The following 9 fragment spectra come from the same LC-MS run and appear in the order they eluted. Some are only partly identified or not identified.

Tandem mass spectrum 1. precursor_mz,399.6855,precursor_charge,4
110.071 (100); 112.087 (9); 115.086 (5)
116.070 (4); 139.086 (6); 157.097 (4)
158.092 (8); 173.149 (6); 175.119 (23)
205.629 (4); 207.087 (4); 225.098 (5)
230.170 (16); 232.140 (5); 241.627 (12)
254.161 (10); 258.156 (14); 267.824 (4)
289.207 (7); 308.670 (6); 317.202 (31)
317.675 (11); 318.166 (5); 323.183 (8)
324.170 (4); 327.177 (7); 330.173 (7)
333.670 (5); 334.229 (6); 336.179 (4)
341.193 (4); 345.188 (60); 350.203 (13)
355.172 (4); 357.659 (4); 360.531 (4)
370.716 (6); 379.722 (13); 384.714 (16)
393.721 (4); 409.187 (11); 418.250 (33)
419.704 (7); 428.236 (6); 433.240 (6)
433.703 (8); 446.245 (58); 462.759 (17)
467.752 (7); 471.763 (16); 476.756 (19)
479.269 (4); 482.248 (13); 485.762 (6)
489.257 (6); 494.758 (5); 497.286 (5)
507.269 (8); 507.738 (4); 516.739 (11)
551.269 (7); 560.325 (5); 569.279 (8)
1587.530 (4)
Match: [+229.1629]-SEPRS[+79.9663]PSHSM[+15.9949]R
Match confidence: 95%
Backbone bonds with an ion: 6 of 10
Order not fixed by the main ion series: P3-R4, P6-H8, S9-M10
Assigned peaks:
110.071 (100) = immonium H; 112.087 (9) = immonium R-NH3; 115.086 (5) = n/a
116.070 (4) = n/a; 139.086 (6) = n/a; 157.097 (4) = n/a
158.092 (8) = y1-NH3; 173.149 (6) = n/a; 175.119 (23) = y1
205.629 (4) = n/a; 207.087 (4) = SH-H2O internal; 225.098 (5) = SH internal
230.170 (16) = intact tag; 232.140 (5) = n/a; 241.627 (12) = n/a
254.161 (10) = PR internal; 258.156 (14) = y2-CH4SO; 267.824 (4) = n/a
289.207 (7) = a1; 308.670 (6) = n/a; 317.202 (31) = b1
317.675 (11) = n/a; 318.166 (5) = n/a; 323.183 (8) = n/a
324.170 (4) = n/a; 327.177 (7) = n/a; 330.173 (7) = n/a
333.670 (5) = n/a; 334.229 (6) = n/a; 336.179 (4) = n/a
341.193 (4) = n/a; 345.188 (60) = y3-CH4SO; 350.203 (13) = b4²⁺
355.172 (4) = n/a; 357.659 (4) = n/a; 360.531 (4) = n/a
370.716 (6) = n/a; 379.722 (13) = n/a; 384.714 (16) = b5-H3PO4²⁺
393.721 (4) = n/a; 409.187 (11) = y3; 418.250 (33) = a2
419.704 (7) = n/a; 428.236 (6) = b2-H2O; 433.240 (6) = b6-H3PO4²⁺
433.703 (8) = b5²⁺; 446.245 (58) = b2; 462.759 (17) = n/a
467.752 (7) = n/a; 471.763 (16) = n/a; 476.756 (19) = b7-H3PO4²⁺
479.269 (4) = n/a; 482.248 (13) = y4-CH4SO; 485.762 (6) = n/a
489.257 (6) = n/a; 494.758 (5) = n/a; 497.286 (5) = n/a
507.269 (8) = n/a; 507.738 (4) = n/a; 516.739 (11) = b7-H2O²⁺
551.269 (7) = n/a; 560.325 (5) = n/a; 569.279 (8) = y5-CH4SO
1587.530 (4) = n/a

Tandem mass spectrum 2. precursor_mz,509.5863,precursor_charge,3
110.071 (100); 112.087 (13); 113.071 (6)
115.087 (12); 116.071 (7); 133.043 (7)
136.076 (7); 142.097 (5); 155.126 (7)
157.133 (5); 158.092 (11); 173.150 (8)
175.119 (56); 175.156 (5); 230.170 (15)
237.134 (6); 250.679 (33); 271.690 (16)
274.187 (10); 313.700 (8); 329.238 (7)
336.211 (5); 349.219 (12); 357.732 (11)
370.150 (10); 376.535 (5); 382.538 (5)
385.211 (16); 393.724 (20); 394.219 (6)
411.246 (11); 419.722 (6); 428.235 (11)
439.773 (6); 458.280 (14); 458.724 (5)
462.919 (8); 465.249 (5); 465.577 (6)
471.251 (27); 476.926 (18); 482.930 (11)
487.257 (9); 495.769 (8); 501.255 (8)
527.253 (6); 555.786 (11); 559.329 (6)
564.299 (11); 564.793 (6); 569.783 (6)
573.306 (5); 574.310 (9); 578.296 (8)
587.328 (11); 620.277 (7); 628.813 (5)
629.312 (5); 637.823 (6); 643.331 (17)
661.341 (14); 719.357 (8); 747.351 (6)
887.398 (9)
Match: [+229.1629]-RREDS[+79.9663]YHVR
Match confidence: 99%
Backbone bonds with an ion: 7 of 8
Order not fixed by the main ion series: R1-R2
Assigned peaks:
110.071 (100) = immonium H; 112.087 (13) = immonium R-NH3; 113.071 (6) = n/a
115.087 (12) = n/a; 116.071 (7) = n/a; 133.043 (7) = n/a
136.076 (7) = immonium Y; 142.097 (5) = n/a; 155.126 (7) = n/a
157.133 (5) = n/a; 158.092 (11) = y1-NH3; 173.150 (8) = n/a
175.119 (56) = y1; 175.156 (5) = n/a; 230.170 (15) = intact tag
237.134 (6) = HV internal; 250.679 (33) = n/a; 271.690 (16) = b2²⁺
274.187 (10) = y2; 313.700 (8) = n/a; 329.238 (7) = n/a
336.211 (5) = b3²⁺; 349.219 (12) = n/a; 357.732 (11) = n/a
370.150 (10) = n/a; 376.535 (5) = n/a; 382.538 (5) = n/a
385.211 (16) = b4-NH3²⁺; 393.724 (20) = b4²⁺; 394.219 (6) = y3-NH3
411.246 (11) = y3; 419.722 (6) = n/a; 428.235 (11) = b5-H3PO4²⁺
439.773 (6) = n/a; 458.280 (14) = n/a; 458.724 (5) = n/a
462.919 (8) = n/a; 465.249 (5) = n/a; 465.577 (6) = n/a
471.251 (27) = n/a; 476.926 (18) = parent-H3PO4³⁺; 482.930 (11) = n/a
487.257 (9) = n/a; 495.769 (8) = n/a; 501.255 (8) = n/a
527.253 (6) = n/a; 555.786 (11) = n/a; 559.329 (6) = n/a
564.299 (11) = n/a; 564.793 (6) = n/a; 569.783 (6) = n/a
573.306 (5) = n/a; 574.310 (9) = y4; 578.296 (8) = b7-H3PO4²⁺
587.328 (11) = n/a; 620.277 (7) = n/a; 628.813 (5) = n/a
629.312 (5) = n/a; 637.823 (6) = n/a; 643.331 (17) = y5-H3PO4
661.341 (14) = n/a; 719.357 (8) = n/a; 747.351 (6) = n/a
887.398 (9) = y7-H3PO4

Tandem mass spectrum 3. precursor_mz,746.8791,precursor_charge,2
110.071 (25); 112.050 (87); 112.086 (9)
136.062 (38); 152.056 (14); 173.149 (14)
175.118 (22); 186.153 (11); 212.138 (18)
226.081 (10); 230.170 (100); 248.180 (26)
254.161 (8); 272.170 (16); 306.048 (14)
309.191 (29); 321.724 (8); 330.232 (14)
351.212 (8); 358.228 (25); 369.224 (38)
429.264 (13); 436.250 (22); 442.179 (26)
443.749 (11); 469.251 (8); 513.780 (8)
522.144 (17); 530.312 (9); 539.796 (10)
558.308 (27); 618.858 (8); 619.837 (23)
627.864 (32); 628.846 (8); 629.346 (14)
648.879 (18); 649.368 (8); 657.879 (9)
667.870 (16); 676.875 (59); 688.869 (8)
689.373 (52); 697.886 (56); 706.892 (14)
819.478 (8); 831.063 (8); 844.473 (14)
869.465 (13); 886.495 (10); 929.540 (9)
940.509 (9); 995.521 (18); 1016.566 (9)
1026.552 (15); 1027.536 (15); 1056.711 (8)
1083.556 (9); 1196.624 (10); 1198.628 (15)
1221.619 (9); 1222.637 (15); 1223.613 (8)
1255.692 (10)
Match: [+229.1629]-QAEATRAS[+79.9663]PPR
Match confidence: 99%
Backbone bonds with an ion: 8 of 10
Order not fixed by the main ion series: T5-R6, A7-S8
Assigned peaks:
110.071 (25) = n/a; 112.050 (87) = n/a; 112.086 (9) = immonium R-NH3
136.062 (38) = n/a; 152.056 (14) = n/a; 173.149 (14) = n/a
175.118 (22) = y1; 186.153 (11) = n/a; 212.138 (18) = n/a
226.081 (10) = n/a; 230.170 (100) = intact tag; 248.180 (26) = n/a
254.161 (8) = y2-H2O; 272.170 (16) = y2; 306.048 (14) = n/a
309.191 (29) = n/a; 321.724 (8) = n/a; 330.232 (14) = a1
351.212 (8) = y3-H2O; 358.228 (25) = b1; 369.224 (38) = y3
429.264 (13) = b2; 436.250 (22) = n/a; 442.179 (26) = n/a
443.749 (11) = b6²⁺; 469.251 (8) = n/a; 513.780 (8) = b8-H3PO4²⁺
522.144 (17) = n/a; 530.312 (9) = a3; 539.796 (10) = n/a
558.308 (27) = b3; 618.858 (8) = n/a; 619.837 (23) = n/a
627.864 (32) = n/a; 628.846 (8) = n/a; 629.346 (14) = b4
648.879 (18) = n/a; 649.368 (8) = n/a; 657.879 (9) = n/a
667.870 (16) = n/a; 676.875 (59) = n/a; 688.869 (8) = n/a
689.373 (52) = n/a; 697.886 (56) = parent-H3PO4²⁺; 706.892 (14) = n/a
819.478 (8) = n/a; 831.063 (8) = n/a; 844.473 (14) = n/a
869.465 (13) = b6-NH3; 886.495 (10) = b6; 929.540 (9) = n/a
940.509 (9) = b7-NH3; 995.521 (18) = n/a; 1016.566 (9) = n/a
1026.552 (15) = b8-H3PO4; 1027.536 (15) = n/a; 1056.711 (8) = n/a
1083.556 (9) = n/a; 1196.624 (10) = n/a; 1198.628 (15) = n/a
1221.619 (9) = n/a; 1222.637 (15) = n/a; 1223.613 (8) = n/a
1255.692 (10) = n/a

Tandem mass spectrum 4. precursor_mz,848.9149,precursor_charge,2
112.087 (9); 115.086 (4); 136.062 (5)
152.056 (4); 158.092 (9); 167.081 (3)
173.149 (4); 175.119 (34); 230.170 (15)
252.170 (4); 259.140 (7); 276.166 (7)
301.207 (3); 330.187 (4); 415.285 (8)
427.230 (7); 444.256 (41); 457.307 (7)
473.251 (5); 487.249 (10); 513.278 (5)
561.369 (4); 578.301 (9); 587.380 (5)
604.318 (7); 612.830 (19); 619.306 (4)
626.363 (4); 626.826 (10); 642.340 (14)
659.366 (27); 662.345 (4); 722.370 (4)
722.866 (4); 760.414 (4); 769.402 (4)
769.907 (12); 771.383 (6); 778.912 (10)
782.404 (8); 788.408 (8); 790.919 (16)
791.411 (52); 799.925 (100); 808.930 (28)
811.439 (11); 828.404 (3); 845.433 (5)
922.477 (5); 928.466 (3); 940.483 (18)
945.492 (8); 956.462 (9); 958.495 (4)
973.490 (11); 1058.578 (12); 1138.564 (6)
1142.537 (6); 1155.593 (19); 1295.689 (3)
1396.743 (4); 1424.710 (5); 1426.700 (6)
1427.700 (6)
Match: [+229.1629]-ARSDEGQLS[+79.9663]PATR
Match confidence: 99%
Backbone bonds with an ion: 9 of 12
Order not fixed by the main ion series: S3-D4, L8-S9, P10-A11
Assigned peaks:
112.087 (9) = immonium R-NH3; 115.086 (4) = n/a; 136.062 (5) = n/a
152.056 (4) = n/a; 158.092 (9) = y1-NH3; 167.081 (3) = n/a
173.149 (4) = n/a; 175.119 (34) = y1; 230.170 (15) = intact tag
252.170 (4) = n/a; 259.140 (7) = y2-NH3; 276.166 (7) = y2
301.207 (3) = b1; 330.187 (4) = n/a; 415.285 (8) = n/a
427.230 (7) = y4-NH3; 444.256 (41) = y4; 457.307 (7) = b2
473.251 (5) = n/a; 487.249 (10) = b7²⁺; 513.278 (5) = y5-H3PO4
561.369 (4) = n/a; 578.301 (9) = b9-H3PO4²⁺; 587.380 (5) = n/a
604.318 (7) = n/a; 612.830 (19) = n/a; 619.306 (4) = n/a
626.363 (4) = y6-H3PO4; 626.826 (10) = b10-H3PO4²⁺; 642.340 (14) = b4-NH3
659.366 (27) = b4; 662.345 (4) = b11-H3PO4²⁺; 722.370 (4) = n/a
722.866 (4) = n/a; 760.414 (4) = a5; 769.402 (4) = n/a
769.907 (12) = n/a; 771.383 (6) = b5-NH3; 778.912 (10) = n/a
782.404 (8) = n/a; 788.408 (8) = b5; 790.919 (16) = n/a
791.411 (52) = n/a; 799.925 (100) = parent-H3PO4²⁺; 808.930 (28) = n/a
811.439 (11) = y8-H3PO4; 828.404 (3) = b6-NH3; 845.433 (5) = b6
922.477 (5) = n/a; 928.466 (3) = n/a; 940.483 (18) = y9-H3PO4
945.492 (8) = a7; 956.462 (9) = b7-NH3; 958.495 (4) = n/a
973.490 (11) = b7; 1058.578 (12) = n/a; 1138.564 (6) = n/a
1142.537 (6) = y11-H3PO4; 1155.593 (19) = b9-H3PO4; 1295.689 (3) = n/a
1396.743 (4) = n/a; 1424.710 (5) = n/a; 1426.700 (6) = n/a
1427.700 (6) = n/a

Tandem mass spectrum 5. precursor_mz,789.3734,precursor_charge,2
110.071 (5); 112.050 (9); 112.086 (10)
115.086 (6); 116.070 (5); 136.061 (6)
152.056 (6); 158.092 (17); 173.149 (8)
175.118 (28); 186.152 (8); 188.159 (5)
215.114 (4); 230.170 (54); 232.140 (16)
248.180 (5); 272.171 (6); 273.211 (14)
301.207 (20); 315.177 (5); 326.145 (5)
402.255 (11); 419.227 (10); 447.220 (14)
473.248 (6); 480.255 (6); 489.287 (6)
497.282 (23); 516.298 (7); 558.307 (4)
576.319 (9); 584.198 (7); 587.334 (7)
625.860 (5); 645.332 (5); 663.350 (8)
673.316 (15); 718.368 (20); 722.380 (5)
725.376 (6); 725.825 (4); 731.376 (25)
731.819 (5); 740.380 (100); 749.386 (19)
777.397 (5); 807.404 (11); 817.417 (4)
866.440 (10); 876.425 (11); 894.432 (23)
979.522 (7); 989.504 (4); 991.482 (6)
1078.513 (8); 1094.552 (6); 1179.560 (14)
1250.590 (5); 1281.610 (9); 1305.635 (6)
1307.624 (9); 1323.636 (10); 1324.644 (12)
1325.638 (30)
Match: [+229.1629]-ATSSSSGSLSAT[+79.9663]GR
Match confidence: 85%
Alternatives: [+229.1629]-ATSSSSGSLS[+79.9663]ATGR - 10%
Positional isomers that this scan does not fully resolve.
Backbone bonds with an ion: 10 of 13
Order not fixed by the main ion series: S6-G7, L9-S10, A11-T12
Assigned peaks (best match):
110.071 (5) = n/a; 112.050 (9) = n/a; 112.086 (10) = immonium R-NH3
115.086 (6) = n/a; 116.070 (5) = n/a; 136.061 (6) = n/a
152.056 (6) = n/a; 158.092 (17) = y1-NH3; 173.149 (8) = n/a
175.118 (28) = y1; 186.152 (8) = n/a; 188.159 (5) = n/a
215.114 (4) = y2-NH3; 230.170 (54) = intact tag; 232.140 (16) = y2
248.180 (5) = n/a; 272.171 (6) = n/a; 273.211 (14) = a1
301.207 (20) = b1; 315.177 (5) = y3-H3PO4; 326.145 (5) = n/a
402.255 (11) = b2; 419.227 (10) = n/a; 447.220 (14) = n/a
473.248 (6) = y5-H3PO4; 480.255 (6) = n/a; 489.287 (6) = b3
497.282 (23) = n/a; 516.298 (7) = n/a; 558.307 (4) = b4-H2O
576.319 (9) = b4; 584.198 (7) = n/a; 587.334 (7) = n/a
625.860 (5) = n/a; 645.332 (5) = n/a; 663.350 (8) = b5
673.316 (15) = n/a; 718.368 (20) = n/a; 722.380 (5) = n/a
725.376 (6) = n/a; 725.825 (4) = n/a; 731.376 (25) = n/a
731.819 (5) = n/a; 740.380 (100) = parent-H3PO4²⁺; 749.386 (19) = n/a
777.397 (5) = n/a; 807.404 (11) = b7; 817.417 (4) = y9-H3PO4
866.440 (10) = a8; 876.425 (11) = b8-H2O; 894.432 (23) = b8
979.522 (7) = n/a; 989.504 (4) = b9-H2O; 991.482 (6) = y11-H3PO4
1078.513 (8) = y12-H3PO4; 1094.552 (6) = b10; 1179.560 (14) = y13-H3PO4
1250.590 (5) = n/a; 1281.610 (9) = n/a; 1305.635 (6) = n/a
1307.624 (9) = n/a; 1323.636 (10) = n/a; 1324.644 (12) = n/a
1325.638 (30) = n/a

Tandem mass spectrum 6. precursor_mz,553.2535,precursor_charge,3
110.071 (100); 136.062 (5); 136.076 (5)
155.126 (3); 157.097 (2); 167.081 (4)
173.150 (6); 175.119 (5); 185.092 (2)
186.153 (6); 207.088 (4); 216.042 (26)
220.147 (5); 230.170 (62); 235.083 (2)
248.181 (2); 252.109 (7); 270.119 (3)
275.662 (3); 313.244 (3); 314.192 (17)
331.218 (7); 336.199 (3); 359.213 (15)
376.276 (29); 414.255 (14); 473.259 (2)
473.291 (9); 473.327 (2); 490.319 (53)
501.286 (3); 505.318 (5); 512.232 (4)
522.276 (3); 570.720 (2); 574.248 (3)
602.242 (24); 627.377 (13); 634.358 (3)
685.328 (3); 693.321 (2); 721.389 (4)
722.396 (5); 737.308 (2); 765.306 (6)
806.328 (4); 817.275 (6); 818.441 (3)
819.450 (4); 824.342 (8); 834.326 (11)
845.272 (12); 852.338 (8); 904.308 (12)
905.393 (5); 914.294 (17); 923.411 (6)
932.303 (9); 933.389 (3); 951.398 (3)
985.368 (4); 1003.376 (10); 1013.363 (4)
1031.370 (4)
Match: [+229.1629]-EY[+79.9663]YS[+79.9663]VHNK[+229.1629]
Match confidence: 50%
Alternatives: [+229.1629]-EY[+79.9663]Y[+79.9663]SVHNK[+229.1629] - 35%; [+229.1629]-EYY[+79.9663]S[+79.9663]VHNK[+229.1629] - 10%
Positional isomers that this scan does not fully resolve.
Assigned peaks (best match):
110.071 (100) = immonium H; 136.062 (5) = n/a; 136.076 (5) = immonium Y
155.126 (3) = n/a; 157.097 (2) = n/a; 167.081 (4) = n/a
173.150 (6) = n/a; 175.119 (5) = n/a; 185.092 (2) = n/a
186.153 (6) = n/a; 207.088 (4) = n/a; 216.042 (26) = immonium Y(ph)
220.147 (5) = n/a; 230.170 (62) = intact tag; 235.083 (2) = n/a
248.181 (2) = n/a; 252.109 (7) = HN internal; 270.119 (3) = n/a
275.662 (3) = n/a; 313.244 (3) = n/a; 314.192 (17) = y3²⁺
331.218 (7) = a1; 336.199 (3) = n/a; 359.213 (15) = b1
376.276 (29) = y1; 414.255 (14) = n/a; 473.259 (2) = n/a
473.291 (9) = y2-NH3; 473.327 (2) = n/a; 490.319 (53) = y2
501.286 (3) = n/a; 505.318 (5) = n/a; 512.232 (4) = n/a
522.276 (3) = n/a; 570.720 (2) = n/a; 574.248 (3) = a2
602.242 (24) = b2; 627.377 (13) = y3; 634.358 (3) = n/a
685.328 (3) = n/a; 693.321 (2) = n/a; 721.389 (4) = n/a
722.396 (5) = n/a; 737.308 (2) = a3; 765.306 (6) = b3
806.328 (4) = n/a; 817.275 (6) = n/a; 818.441 (3) = n/a
819.450 (4) = n/a; 824.342 (8) = n/a; 834.326 (11) = b4-H3PO4
845.272 (12) = n/a; 852.338 (8) = n/a; 904.308 (12) = a4
905.393 (5) = n/a; 914.294 (17) = b4-H2O; 923.411 (6) = n/a
932.303 (9) = b4; 933.389 (3) = b5-H3PO4; 951.398 (3) = n/a
985.368 (4) = n/a; 1003.376 (10) = a5; 1013.363 (4) = b5-H2O
1031.370 (4) = b5

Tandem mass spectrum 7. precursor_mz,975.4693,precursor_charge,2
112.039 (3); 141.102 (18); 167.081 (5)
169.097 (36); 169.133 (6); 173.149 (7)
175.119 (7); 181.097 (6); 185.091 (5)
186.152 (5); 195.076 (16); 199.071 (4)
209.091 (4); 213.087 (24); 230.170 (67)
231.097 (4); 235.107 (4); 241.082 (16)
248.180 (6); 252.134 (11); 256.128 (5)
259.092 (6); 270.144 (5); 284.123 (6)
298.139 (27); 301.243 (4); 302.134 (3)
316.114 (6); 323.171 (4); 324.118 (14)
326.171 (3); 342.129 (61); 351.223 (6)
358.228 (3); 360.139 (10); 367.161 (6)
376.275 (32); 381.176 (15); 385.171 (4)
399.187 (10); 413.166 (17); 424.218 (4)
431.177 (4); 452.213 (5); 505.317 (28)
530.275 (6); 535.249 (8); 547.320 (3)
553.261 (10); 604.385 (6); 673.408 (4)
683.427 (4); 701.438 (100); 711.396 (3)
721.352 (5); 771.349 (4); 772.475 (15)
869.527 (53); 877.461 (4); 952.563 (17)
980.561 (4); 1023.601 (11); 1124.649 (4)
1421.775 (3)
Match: [+42.0106]-SETAPAETAT[+79.9663]PAPVEK[+229.1629]
Match confidence: 98%
Backbone bonds with an ion: 9 of 15
Order not fixed by the main ion series: S1-E2, P5-T10
Assigned peaks:
112.039 (3) = n/a; 141.102 (18) = AP-CO internal; 167.081 (5) = n/a
169.097 (36) = AP internal; 169.133 (6) = n/a; 173.149 (7) = n/a
175.119 (7) = n/a; 181.097 (6) = n/a; 185.091 (5) = n/a
186.152 (5) = n/a; 195.076 (16) = n/a; 199.071 (4) = n/a
209.091 (4) = n/a; 213.087 (24) = n/a; 230.170 (67) = intact tag
231.097 (4) = a2; 235.107 (4) = n/a; 241.082 (16) = b2-H2O
248.180 (6) = n/a; 252.134 (11) = TAP-H2O internal; 256.128 (5) = n/a
259.092 (6) = b2; 270.144 (5) = TAP internal; 284.123 (6) = ETA-H2O internal
298.139 (27) = PAE internal; 301.243 (4) = n/a; 302.134 (3) = ETA internal
316.114 (6) = n/a; 323.171 (4) = n/a; 324.118 (14) = n/a
326.171 (3) = PVE internal; 342.129 (61) = b3-H2O; 351.223 (6) = n/a
358.228 (3) = n/a; 360.139 (10) = b3; 367.161 (6) = n/a
376.275 (32) = y1; 381.176 (15) = n/a; 385.171 (4) = n/a
399.187 (10) = ETAP internal; 413.166 (17) = b4-H2O; 424.218 (4) = n/a
431.177 (4) = b4; 452.213 (5) = n/a; 505.317 (28) = y2
530.275 (6) = n/a; 535.249 (8) = n/a; 547.320 (3) = n/a
553.261 (10) = n/a; 604.385 (6) = y3; 673.408 (4) = n/a
683.427 (4) = y4-H2O; 701.438 (100) = y4; 711.396 (3) = y12-H3PO4²⁺
721.352 (5) = n/a; 771.349 (4) = n/a; 772.475 (15) = y5
869.527 (53) = y6; 877.461 (4) = n/a; 952.563 (17) = y7-H3PO4
980.561 (4) = n/a; 1023.601 (11) = y8-H3PO4; 1124.649 (4) = y9-H3PO4
1421.775 (3) = y12-H3PO4

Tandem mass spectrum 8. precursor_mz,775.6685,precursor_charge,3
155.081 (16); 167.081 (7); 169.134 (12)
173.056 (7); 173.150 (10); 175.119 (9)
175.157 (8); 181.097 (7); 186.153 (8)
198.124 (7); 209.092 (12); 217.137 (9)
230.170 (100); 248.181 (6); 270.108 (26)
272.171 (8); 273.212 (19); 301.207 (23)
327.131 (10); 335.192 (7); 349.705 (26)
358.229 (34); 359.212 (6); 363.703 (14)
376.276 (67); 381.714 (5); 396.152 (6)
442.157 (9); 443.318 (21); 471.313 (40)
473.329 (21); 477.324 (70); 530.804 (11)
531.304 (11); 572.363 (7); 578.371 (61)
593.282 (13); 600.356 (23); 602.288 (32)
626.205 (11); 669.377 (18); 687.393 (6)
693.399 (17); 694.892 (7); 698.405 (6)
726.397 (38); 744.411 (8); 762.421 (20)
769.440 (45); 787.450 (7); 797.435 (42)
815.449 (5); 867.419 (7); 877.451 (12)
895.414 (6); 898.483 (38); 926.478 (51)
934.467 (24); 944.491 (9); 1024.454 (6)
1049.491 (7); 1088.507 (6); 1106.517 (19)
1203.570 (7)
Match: [+229.1629]-AGLES[+79.9663]GAEPGDGDS[+79.9663]DTTK[+229.1629]
Match confidence: 99%
Backbone bonds with an ion: 10 of 17
Order not fixed by the main ion series: S5-A7, P9-S14
Assigned peaks:
155.081 (16) = PG internal; 167.081 (7) = n/a; 169.134 (12) = n/a
173.056 (7) = GD internal; 173.150 (10) = n/a; 175.119 (9) = n/a
175.157 (8) = n/a; 181.097 (7) = n/a; 186.153 (8) = n/a
198.124 (7) = n/a; 209.092 (12) = n/a; 217.137 (9) = n/a
230.170 (100) = intact tag; 248.181 (6) = n/a; 270.108 (26) = PGD internal
272.171 (8) = n/a; 273.212 (19) = a1; 301.207 (23) = b1
327.131 (10) = PGDG internal; 335.192 (7) = n/a; 349.705 (26) = n/a
358.229 (34) = b2; 359.212 (6) = n/a; 363.703 (14) = n/a
376.276 (67) = y1; 381.714 (5) = y5-H3PO4²⁺; 396.152 (6) = n/a
442.157 (9) = PGDGD internal; 443.318 (21) = a3; 471.313 (40) = b3
473.329 (21) = n/a; 477.324 (70) = y2; 530.804 (11) = n/a
531.304 (11) = n/a; 572.363 (7) = a4; 578.371 (61) = y3
593.282 (13) = n/a; 600.356 (23) = b4; 602.288 (32) = y10-H3PO4²⁺
626.205 (11) = n/a; 669.377 (18) = b5-H3PO4; 687.393 (6) = n/a
693.399 (17) = y4; 694.892 (7) = n/a; 698.405 (6) = n/a
726.397 (38) = b6-H3PO4; 744.411 (8) = n/a; 762.421 (20) = y5-H3PO4
769.440 (45) = n/a; 787.450 (7) = n/a; 797.435 (42) = b7-H3PO4
815.449 (5) = n/a; 867.419 (7) = a7; 877.451 (12) = y6-H3PO4
895.414 (6) = b7; 898.483 (38) = n/a; 926.478 (51) = b8-H3PO4
934.467 (24) = y7-H3PO4; 944.491 (9) = n/a; 1024.454 (6) = b8
1049.491 (7) = y8-H3PO4; 1088.507 (6) = n/a; 1106.517 (19) = y9-H3PO4
1203.570 (7) = y10-H3PO4

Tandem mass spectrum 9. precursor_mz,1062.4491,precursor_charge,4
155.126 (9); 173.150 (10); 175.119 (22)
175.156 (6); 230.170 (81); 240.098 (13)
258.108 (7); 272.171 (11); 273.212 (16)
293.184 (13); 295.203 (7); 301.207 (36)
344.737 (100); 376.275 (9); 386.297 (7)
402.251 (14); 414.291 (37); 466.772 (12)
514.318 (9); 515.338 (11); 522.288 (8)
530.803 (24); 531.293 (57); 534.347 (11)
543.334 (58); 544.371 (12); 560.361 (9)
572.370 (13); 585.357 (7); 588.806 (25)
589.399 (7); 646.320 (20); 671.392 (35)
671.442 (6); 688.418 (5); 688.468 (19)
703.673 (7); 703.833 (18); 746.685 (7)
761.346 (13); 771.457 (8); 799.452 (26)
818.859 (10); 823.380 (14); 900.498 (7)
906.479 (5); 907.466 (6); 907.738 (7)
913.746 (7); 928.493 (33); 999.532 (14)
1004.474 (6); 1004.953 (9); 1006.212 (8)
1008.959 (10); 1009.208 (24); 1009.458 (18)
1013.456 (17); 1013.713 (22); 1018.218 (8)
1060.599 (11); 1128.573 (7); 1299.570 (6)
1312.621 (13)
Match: [+229.1629]-ALEQQEAES[+79.9663]DSS[+79.9663]DTEEK[+229.1629]DDDDDDEEDVGK[+229.1629]R
Match confidence: 30%
Alternatives: [+229.1629]-ALEQQEAES[+79.9663]DS[+79.9663]SDTEEK[+229.1629]DDDDDDEEDVGK[+229.1629]R - 20%; [+229.1629]-ALEQQEAES[+79.9663]DSSDT[+79.9663]EEK[+229.1629]DDDDDDEEDVGK[+229.1629]R - 15%; [+229.1629]-ALEQQEAESDS[+79.9663]S[+79.9663]DTEEK[+229.1629]DDDDDDEEDVGK[+229.1629]R - 15%
Positional isomers that this scan does not fully resolve.
Assigned peaks (best match):
155.126 (9) = n/a; 173.150 (10) = n/a; 175.119 (22) = y1
175.156 (6) = n/a; 230.170 (81) = intact tag; 240.098 (13) = EQ-H2O internal
258.108 (7) = EQ internal; 272.171 (11) = n/a; 273.212 (16) = a1
293.184 (13) = n/a; 295.203 (7) = y3²⁺; 301.207 (36) = b1
344.737 (100) = y4²⁺; 376.275 (9) = n/a; 386.297 (7) = a2
402.251 (14) = y5²⁺; 414.291 (37) = b2; 466.772 (12) = y6²⁺
514.318 (9) = n/a; 515.338 (11) = a3; 522.288 (8) = y7-H2O²⁺
530.803 (24) = n/a; 531.293 (57) = y7²⁺; 534.347 (11) = n/a
543.334 (58) = b3; 544.371 (12) = n/a; 560.361 (9) = n/a
572.370 (13) = y3-NH3; 585.357 (7) = n/a; 588.806 (25) = y8²⁺
589.399 (7) = y3; 646.320 (20) = y9²⁺; 671.392 (35) = b4
671.442 (6) = y4-NH3; 688.418 (5) = n/a; 688.468 (19) = y4
703.673 (7) = y14³⁺; 703.833 (18) = y10²⁺; 746.685 (7) = y15³⁺
761.346 (13) = y11²⁺; 771.457 (8) = a5; 799.452 (26) = b5
818.859 (10) = y12²⁺; 823.380 (14) = y17³⁺; 900.498 (7) = a6
906.479 (5) = n/a; 907.466 (6) = n/a; 907.738 (7) = n/a
913.746 (7) = n/a; 928.493 (33) = b6; 999.532 (14) = b7
1004.474 (6) = n/a; 1004.953 (9) = n/a; 1006.212 (8) = n/a
1008.959 (10) = n/a; 1009.208 (24) = n/a; 1009.458 (18) = n/a
1013.456 (17) = n/a; 1013.713 (22) = n/a; 1018.218 (8) = n/a
1060.599 (11) = n/a; 1128.573 (7) = b8; 1299.570 (6) = n/a
1312.621 (13) = b10-H3PO4

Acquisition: Species of origin: Homo sapiens. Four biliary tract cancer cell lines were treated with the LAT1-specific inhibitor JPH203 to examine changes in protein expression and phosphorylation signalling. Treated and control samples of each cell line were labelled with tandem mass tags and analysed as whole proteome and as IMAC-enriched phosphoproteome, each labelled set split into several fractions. The sample: strain: HuCCT1; material: biliary tract cancer cells; extract: IMAC phosphopeptide enrichment. Protein cleavage by trypsin. Instrument used: Q Exactive.